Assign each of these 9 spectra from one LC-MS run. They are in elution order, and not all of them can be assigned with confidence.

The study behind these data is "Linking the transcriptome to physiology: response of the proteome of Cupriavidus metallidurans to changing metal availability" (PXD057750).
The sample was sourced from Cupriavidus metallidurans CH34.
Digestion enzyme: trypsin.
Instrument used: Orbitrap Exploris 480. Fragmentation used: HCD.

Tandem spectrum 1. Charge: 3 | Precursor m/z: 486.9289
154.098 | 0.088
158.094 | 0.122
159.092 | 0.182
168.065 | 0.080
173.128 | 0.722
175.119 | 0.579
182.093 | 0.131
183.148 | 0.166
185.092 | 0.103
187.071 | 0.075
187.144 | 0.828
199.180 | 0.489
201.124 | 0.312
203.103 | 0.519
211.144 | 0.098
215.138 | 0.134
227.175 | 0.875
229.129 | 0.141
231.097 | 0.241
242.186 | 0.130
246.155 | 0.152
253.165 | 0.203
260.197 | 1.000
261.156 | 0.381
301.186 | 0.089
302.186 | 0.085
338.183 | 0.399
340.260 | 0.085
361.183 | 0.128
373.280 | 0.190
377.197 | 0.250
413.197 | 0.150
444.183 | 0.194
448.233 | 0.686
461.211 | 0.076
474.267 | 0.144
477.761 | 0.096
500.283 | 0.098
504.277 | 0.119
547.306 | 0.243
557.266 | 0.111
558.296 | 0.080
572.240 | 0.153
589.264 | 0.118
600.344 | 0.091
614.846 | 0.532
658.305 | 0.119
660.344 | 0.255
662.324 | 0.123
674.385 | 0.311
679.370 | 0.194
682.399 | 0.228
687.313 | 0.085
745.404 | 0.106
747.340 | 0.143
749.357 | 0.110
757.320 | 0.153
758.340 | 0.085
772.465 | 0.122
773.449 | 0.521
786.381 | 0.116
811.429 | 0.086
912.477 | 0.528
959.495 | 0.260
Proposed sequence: TELRPISDVAMAR
Est. probability: 0.99
Chemical formula: C61H107N19O20S
Peak assignments:
* 158.094 = y1-NH3
* 175.119 = y1
* 203.103 = a2
* 229.129 = y2-NH3
* 231.097 = b2
* 246.155 = y2
* 377.197 = y3
* 448.233 = y4
* 500.283 = b4
* 547.306 = y5
* 558.296 = y10++
* 614.846 = y11++
* 662.324 = y6
* 679.370 = y12++
* 749.357 = y7
* 912.477 = b8
* 959.495 = y9

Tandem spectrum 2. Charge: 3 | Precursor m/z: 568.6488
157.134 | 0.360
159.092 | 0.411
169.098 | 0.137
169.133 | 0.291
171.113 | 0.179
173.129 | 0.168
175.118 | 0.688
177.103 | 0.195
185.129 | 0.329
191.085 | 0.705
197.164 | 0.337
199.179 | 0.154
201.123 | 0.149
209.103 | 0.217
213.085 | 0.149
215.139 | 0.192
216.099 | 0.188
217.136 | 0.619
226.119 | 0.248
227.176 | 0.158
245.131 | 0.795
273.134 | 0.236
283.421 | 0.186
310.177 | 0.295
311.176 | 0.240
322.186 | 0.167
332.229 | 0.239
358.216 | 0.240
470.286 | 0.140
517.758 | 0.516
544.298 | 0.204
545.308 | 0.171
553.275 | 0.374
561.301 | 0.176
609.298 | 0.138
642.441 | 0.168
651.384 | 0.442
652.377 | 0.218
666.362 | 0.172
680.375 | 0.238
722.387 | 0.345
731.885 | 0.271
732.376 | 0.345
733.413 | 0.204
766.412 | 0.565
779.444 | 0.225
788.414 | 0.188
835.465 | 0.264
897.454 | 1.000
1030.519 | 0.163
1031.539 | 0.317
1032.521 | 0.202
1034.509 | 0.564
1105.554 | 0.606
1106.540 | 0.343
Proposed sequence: KIMLIAHMDTVYLR
Est. probability: 0.99
Chemical formula: C77H130N20O19S2
Peak assignments:
* 175.118 = y1
* 322.186 = int(IAH)
* 358.216 = int(IML)
* 517.758 = y8++
* 553.275 = y9++
* 651.384 = y5
* 666.362 = y11++
* 731.885 = y12++
* 766.412 = y6
* 788.414 = y13++
* 897.454 = y7
* 1034.509 = y8
* 1105.554 = y9

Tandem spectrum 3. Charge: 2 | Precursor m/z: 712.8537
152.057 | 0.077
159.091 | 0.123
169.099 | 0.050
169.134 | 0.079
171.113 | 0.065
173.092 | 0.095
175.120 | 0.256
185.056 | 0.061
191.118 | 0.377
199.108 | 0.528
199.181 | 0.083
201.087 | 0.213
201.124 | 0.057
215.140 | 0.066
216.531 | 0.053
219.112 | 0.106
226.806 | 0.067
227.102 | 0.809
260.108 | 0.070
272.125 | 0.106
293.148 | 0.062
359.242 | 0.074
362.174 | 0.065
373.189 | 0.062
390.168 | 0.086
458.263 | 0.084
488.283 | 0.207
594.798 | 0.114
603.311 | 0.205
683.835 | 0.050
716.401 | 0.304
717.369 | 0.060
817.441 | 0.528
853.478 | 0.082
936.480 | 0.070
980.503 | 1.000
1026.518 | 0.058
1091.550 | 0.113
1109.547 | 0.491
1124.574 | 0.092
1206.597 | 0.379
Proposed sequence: AFPEYTIDELAR
Est. probability: 0.99
Chemical formula: C65H97N15O21
Peak assignments:
* 175.120 = y1
* 191.118 = a2
* 199.108 = int(PE-CO)
* 215.140 = int(TI)
* 219.112 = b2
* 227.102 = int(PE)
* 359.242 = y3
* 390.168 = int(PEY)
* 488.283 = y4
* 594.798 = y10-H2O++
* 603.311 = y5
* 716.401 = y6
* 817.441 = y7
* 980.503 = y8
* 1091.550 = y9-H2O
* 1109.547 = y9
* 1206.597 = y10

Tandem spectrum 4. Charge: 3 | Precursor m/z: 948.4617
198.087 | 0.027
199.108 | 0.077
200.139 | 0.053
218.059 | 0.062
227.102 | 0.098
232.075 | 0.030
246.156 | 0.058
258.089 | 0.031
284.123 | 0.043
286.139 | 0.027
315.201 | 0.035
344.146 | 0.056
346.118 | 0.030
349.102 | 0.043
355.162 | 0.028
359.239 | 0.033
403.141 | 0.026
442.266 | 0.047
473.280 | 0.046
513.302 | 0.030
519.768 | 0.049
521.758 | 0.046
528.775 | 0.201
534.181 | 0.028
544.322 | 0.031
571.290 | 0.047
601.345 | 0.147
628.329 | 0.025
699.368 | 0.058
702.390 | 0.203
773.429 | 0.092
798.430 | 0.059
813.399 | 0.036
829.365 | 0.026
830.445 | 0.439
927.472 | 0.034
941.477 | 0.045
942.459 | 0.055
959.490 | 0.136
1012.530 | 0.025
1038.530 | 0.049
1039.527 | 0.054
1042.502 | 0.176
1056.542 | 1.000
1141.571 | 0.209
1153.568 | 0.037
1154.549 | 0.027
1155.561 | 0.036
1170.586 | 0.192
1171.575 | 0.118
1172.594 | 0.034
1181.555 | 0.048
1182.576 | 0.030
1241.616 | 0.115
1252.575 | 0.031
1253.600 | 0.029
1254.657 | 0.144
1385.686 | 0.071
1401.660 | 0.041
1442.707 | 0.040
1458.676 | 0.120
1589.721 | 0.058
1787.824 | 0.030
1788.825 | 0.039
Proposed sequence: AKIEAGEVEDVLMGC(+57.02)ANPEGATGANIAR
Est. probability: 0.99
Chemical formula: C117H195N35O43S2
Peak assignments:
* 199.108 = int(PE-CO)
* 200.139 = b2
* 218.059 = int(GC(+57.02))
* 227.102 = int(PE)
* 232.075 = int(C(+57.02)A)
* 246.156 = y2
* 284.123 = int(PEG)
* 286.139 = int(GEV)
* 344.146 = int(VED)
* 346.118 = int(C(+57.02)AN)
* 349.102 = int(MGC(+57.02))
* 355.162 = int(PEGA)
* 359.239 = y3
* 403.141 = int(GC(+57.02)AN)
* 442.266 = b4
* 473.280 = y4
* 513.302 = b5
* 519.768 = y11-H2O++
* 521.758 = b10++
* 528.775 = y11++
* 544.322 = y5
* 571.290 = b11++
* 601.345 = y6
* 699.368 = b7
* 702.390 = y7
* 773.429 = y8
* 798.430 = b8
* 830.445 = y9
* 927.472 = b9
* 941.477 = y10-H2O
* 942.459 = prec-H2O+++
* 959.490 = y10
* 1038.530 = y11-H2O
* 1039.527 = y11-NH3
* 1042.502 = b10
* 1056.542 = y11
* 1141.571 = b11
* 1153.568 = y12-NH3
* 1170.586 = y12
* 1241.616 = y13
* 1254.657 = b12
* 1385.686 = b13
* 1401.660 = y14
* 1442.707 = b14
* 1458.676 = y15
* 1589.721 = y16
* 1787.824 = b17
* 1788.825 = b17 13C

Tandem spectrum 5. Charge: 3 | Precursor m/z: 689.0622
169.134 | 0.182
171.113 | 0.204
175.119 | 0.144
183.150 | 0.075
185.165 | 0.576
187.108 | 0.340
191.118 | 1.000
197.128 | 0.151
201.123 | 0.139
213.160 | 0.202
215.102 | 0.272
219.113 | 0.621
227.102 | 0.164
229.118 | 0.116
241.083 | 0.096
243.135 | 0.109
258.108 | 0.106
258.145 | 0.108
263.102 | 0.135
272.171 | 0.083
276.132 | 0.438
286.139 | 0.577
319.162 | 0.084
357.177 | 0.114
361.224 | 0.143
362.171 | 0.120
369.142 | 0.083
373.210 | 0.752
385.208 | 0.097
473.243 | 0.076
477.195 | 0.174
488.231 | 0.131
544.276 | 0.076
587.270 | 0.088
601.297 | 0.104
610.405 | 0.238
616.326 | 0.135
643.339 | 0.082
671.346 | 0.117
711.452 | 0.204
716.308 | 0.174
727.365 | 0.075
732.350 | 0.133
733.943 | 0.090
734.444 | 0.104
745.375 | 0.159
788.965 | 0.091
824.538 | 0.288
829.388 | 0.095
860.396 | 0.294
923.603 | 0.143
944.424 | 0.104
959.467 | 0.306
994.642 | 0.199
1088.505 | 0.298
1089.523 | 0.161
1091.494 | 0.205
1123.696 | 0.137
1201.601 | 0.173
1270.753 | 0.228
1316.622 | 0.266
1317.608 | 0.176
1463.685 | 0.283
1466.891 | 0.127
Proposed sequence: VIEEQPVFEAVITPLKPR
Est. probability: 0.99
Chemical formula: C96H157N23O27
Peak assignments:
* 175.119 = y1
* 185.165 = a2
* 213.160 = b2
* 272.171 = y2
* 473.243 = int(PVFE)
* 544.276 = int(PVFEA)
* 610.405 = y5
* 711.452 = y6
* 733.943 = y13++
* 734.444 = y13++ 13C
* 788.965 = y14-H2O++
* 824.538 = y7
* 923.603 = y8
* 994.642 = y9
* 1123.696 = y10
* 1270.753 = y11
* 1466.891 = y13
Probably co-isolated: FAGIDVFDIEVDEKDPEK, 3+, precursor 689.34. Ions: b2 219.113, b3 276.132, y3 373.210, y6 745.375, y7 860.396, y8 959.467, y9 1088.505, y10 1201.601, y11 1316.622, y12 1463.685

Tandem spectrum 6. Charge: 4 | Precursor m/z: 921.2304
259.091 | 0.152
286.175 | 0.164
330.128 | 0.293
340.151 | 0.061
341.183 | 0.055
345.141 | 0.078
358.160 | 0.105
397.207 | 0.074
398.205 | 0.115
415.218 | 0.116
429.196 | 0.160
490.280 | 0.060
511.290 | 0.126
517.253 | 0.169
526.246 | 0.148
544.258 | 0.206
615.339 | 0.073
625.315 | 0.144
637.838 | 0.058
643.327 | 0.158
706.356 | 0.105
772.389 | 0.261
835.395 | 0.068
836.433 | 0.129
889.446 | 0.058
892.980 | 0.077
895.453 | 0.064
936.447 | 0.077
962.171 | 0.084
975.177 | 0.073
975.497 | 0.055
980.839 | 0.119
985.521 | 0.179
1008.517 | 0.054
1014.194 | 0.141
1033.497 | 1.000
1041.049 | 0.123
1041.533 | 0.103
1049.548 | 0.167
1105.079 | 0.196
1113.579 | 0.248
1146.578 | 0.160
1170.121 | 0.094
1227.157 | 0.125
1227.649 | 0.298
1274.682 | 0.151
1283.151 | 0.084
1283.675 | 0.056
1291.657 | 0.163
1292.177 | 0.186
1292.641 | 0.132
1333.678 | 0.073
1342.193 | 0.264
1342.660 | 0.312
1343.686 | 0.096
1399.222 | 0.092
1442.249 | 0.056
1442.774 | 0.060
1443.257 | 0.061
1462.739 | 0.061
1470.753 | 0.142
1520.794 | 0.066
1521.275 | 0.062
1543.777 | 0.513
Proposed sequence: TLAEEVVGSLTENIQQGQLKPGDKLPTESEIMAR
Est. probability: 0.99
Chemical formula: C157H265N43O56S
Peak assignments:
* 259.091 = int(EE)
* 286.175 = b3
* 330.128 = int(AEE)
* 340.151 = int(EEV-H2O)
* 345.141 = int(TEN)
* 358.160 = int(EEV)
* 397.207 = b4-H2O
* 398.205 = int(KPGD)
* 415.218 = b4
* 429.196 = int(AEEV)
* 490.280 = y4
* 511.290 = int(PGDKL)
* 517.253 = y9++
* 526.246 = b5-H2O
* 544.258 = b5
* 625.315 = b6-H2O
* 637.838 = y11++
* 643.327 = b6
* 706.356 = y6
* 772.389 = y14++
* 835.395 = y7
* 836.433 = y15++
* 892.980 = y16++
* 936.447 = y8
* 980.839 = y27+++
* 985.521 = y18++
* 1033.497 = y9
* 1041.049 = y19-NH3++
* 1049.548 = y19++
* 1105.079 = y20-NH3++
* 1113.579 = y20++
* 1146.578 = y10
* 1170.121 = y21++
* 1227.157 = y22++
* 1227.649 = y22++ 13C
* 1274.682 = y11
* 1283.151 = y23-NH3++
* 1291.657 = y23++
* 1333.678 = y24-NH3++
* 1342.193 = y24++
* 1442.249 = y26++
* 1470.753 = y27++
* 1543.777 = y14

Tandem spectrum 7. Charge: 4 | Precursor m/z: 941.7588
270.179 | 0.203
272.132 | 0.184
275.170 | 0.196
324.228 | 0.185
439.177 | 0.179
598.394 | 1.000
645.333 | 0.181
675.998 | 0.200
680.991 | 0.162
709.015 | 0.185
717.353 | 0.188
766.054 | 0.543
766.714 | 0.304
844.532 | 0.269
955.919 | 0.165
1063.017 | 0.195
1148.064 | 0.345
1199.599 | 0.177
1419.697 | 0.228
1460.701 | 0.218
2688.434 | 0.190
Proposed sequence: RDPIYHSTYTGKPPDEPAVLGVALNEVFVPLLQK
Est. probability: 0.90
Chemical formula: C174H271N43O50
Peak assignments:
* 270.179 = int(VLG)
* 272.132 = b2
* 275.170 = y2
* 324.228 = int(PLL)
* 598.394 = y5
* 645.333 = b5
* 675.998 = b18+++
* 709.015 = b19+++
* 844.532 = y7
* 1063.017 = b19++
* 1148.064 = b21++
* 1419.697 = b12

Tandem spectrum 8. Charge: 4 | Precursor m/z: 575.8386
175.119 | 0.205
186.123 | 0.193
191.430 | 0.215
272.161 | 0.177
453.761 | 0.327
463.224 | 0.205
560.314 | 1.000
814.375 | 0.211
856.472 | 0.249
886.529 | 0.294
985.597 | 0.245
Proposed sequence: KSAQLHQLVNPVVDVLADIIK
Est. probability: 0.60
Peak assignments:
* 453.761 = b8++
* 560.314 = b10++
* 886.529 = y8
* 985.597 = y9

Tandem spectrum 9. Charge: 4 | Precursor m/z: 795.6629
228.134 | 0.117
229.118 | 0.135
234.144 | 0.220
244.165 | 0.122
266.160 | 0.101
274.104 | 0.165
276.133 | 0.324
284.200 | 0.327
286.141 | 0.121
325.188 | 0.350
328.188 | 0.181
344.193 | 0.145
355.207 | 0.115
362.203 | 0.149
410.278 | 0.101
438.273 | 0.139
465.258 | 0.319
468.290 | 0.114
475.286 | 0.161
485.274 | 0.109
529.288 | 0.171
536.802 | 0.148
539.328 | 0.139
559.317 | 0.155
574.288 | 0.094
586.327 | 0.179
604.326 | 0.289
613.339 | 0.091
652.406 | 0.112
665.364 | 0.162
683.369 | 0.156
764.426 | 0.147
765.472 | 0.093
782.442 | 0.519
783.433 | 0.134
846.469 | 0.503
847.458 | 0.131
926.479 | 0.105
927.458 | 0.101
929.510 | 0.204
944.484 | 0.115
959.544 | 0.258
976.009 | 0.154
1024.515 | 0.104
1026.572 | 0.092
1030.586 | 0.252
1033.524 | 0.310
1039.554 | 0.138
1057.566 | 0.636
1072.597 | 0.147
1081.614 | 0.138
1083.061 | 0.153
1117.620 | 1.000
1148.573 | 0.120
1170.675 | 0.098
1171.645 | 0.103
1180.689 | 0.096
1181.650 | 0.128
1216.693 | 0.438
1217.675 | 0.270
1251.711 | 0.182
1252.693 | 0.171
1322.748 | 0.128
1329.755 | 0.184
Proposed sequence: AVIVDLDGTMVDTAGDFHAAVNAMLLALAHK
Est. probability: 0.90
Chemical formula: C140H227N37O43S2
Peak assignments:
* 266.160 = y2-H2O
* 284.200 = b3
* 355.207 = y3
* 468.290 = y4
* 539.328 = y5
* 652.406 = y6
* 783.433 = b8
* 976.009 = y19++
* 1024.515 = y20-H2O++
* 1033.524 = y20++
* 1081.614 = y10
* 1083.061 = y21++
* 1148.573 = y22++
* 1180.689 = y11
* 1251.711 = y12
* 1322.748 = y13